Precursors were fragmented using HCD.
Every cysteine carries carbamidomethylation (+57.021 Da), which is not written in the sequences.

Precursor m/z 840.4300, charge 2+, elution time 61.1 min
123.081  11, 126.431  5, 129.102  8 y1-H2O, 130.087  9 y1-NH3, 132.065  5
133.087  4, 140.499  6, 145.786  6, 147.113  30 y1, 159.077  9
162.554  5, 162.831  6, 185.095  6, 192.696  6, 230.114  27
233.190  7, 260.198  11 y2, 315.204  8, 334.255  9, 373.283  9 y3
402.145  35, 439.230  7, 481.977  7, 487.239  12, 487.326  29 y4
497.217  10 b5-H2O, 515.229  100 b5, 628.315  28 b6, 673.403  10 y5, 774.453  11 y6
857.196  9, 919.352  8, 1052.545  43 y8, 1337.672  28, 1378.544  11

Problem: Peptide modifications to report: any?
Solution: Yes, the following: acetylation on the N-terminus.

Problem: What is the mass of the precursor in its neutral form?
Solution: Computed: 1678.845 Da. Method: (m/z − 1.00728) × 2.

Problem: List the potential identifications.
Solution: [Acetyl]-GAICAIDYTWNLLK (prob. 99%)